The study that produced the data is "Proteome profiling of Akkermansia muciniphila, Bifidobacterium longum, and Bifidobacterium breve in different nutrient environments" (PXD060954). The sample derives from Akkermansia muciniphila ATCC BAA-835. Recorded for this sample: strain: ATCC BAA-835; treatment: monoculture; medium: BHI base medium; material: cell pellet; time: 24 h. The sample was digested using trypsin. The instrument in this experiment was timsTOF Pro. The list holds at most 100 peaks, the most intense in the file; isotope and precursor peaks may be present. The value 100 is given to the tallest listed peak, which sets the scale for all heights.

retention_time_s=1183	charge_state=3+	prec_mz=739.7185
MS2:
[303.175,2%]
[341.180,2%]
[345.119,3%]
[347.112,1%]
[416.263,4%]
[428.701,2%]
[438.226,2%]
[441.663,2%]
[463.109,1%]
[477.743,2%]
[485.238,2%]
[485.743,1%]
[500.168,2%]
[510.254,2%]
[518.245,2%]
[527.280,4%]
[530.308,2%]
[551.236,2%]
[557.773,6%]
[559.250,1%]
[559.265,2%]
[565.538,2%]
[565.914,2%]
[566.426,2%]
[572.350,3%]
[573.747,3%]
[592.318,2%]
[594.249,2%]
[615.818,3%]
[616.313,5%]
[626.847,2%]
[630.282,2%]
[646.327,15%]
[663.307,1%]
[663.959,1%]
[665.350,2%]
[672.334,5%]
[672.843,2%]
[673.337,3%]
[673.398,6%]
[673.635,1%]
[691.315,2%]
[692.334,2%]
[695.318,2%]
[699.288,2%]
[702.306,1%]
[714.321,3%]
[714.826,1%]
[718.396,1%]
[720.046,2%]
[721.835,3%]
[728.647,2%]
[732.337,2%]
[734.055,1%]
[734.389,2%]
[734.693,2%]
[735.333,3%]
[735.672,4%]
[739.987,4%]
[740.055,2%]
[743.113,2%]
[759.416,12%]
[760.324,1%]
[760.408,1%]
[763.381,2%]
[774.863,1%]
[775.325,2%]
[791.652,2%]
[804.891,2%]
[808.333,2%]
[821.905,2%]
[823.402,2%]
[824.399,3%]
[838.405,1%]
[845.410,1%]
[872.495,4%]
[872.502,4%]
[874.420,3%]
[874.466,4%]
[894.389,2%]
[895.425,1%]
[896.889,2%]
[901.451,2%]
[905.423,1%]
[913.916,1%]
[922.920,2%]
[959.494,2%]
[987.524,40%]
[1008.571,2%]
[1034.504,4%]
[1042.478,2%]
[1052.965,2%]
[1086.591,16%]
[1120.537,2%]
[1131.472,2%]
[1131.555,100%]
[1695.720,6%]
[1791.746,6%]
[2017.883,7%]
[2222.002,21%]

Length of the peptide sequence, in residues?
Length: 20 residues.

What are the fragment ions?
303.175: y2 +QR
416.263: y3 +I
572.350: y5 +GV
673.398: y6 +T
874.466: y8 +SN
1034.504: y9 +C(cam)
1131.555: y10 +P
615.818: y11^2+ +V
646.327: b6
759.416: b7 +L
872.502: b8 +L
987.524: b9 +D
1086.591: b10 +V
592.318: b11^2+ +P
672.334: b12^2+ +C(cam)
823.402: b15^2+ +SNT
901.451: b17^2+ +GV
557.773: y10-NH3^2+
734.055: p-NH3^3+
345.119: PC(cam)S internal
734.389: p-NH3^3+ isotope

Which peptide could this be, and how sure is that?
#1 GRFDAVLLDVPC(cam)SNTGVIQR (99%)